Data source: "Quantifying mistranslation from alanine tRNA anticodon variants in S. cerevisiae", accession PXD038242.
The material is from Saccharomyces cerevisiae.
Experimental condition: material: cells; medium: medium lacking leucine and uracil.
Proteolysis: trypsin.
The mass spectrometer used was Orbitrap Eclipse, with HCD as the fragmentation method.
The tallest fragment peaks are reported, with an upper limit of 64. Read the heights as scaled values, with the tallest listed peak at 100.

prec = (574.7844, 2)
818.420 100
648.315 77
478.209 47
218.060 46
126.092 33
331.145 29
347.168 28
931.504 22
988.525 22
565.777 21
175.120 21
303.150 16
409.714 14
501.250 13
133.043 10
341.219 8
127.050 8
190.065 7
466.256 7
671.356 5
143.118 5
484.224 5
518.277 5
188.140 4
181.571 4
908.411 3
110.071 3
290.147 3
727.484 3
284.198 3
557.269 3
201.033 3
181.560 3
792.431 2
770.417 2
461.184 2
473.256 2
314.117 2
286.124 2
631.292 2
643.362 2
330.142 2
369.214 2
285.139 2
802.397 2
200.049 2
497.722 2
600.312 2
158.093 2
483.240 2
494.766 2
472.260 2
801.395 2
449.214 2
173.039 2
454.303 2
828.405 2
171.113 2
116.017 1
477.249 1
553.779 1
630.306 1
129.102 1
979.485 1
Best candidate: C[Carbamidomethyl]GIK[Acetyl]K[Acetyl]MGDR (0.90)
Mods: carbamidomethylation on C1, acetylation on K4 and acetylation on K5
Molecular formula: C46H81N15O15S2
Precursor mass error: +5.6 ppm
Explained intensity: 90%
Bonds covered: 8 of 8
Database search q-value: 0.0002
Protein: Serine--tRNA ligase, cytoplasmic (SES1, P07284)
Protein positions: 385-393
Species: Saccharomyces cerevisiae
Peak assignments: 818.420 [y6]; 648.315 [y5]; 478.209 [y4]; 218.060 [b2]; 126.092 [immonium K(ac)-NH3]; 331.145 [b3]; 347.168 [y3]; 931.504 [y7]; 988.525 [y8]; 565.777 [precursor-H2O++]; 175.120 [y1]; 303.150 [a3]; 409.714 [y6++]; 501.250 [b4]; 133.043 [a1]; 341.219 [internal K[Acetyl]K[Acetyl]]; 190.065 [a2]; 466.256 [y7++]; 671.356 [b5]; 143.118 [immonium K(ac)]; 484.224 [b4-NH3]; 290.147 [y2]; 284.198 [internal IK[Acetyl]]; 461.184 [y4-NH3]; 473.256 [a4]; 631.292 [y5-NH3]; 643.362 [a5]; 330.142 [y3-NH3]; 802.397 [b6]; 200.049 [b2-H2O]; 158.093 [y1-NH3]; 483.240 [b4-H2O]; 494.766 [y8++]; 472.260 [internal K[Acetyl]K[Acetyl]M]; 801.395 [y6-NH3]; 454.303 [internal IK[Acetyl]K[Acetyl]]; 171.113 [internal GI]; 630.306 [y5-H2O]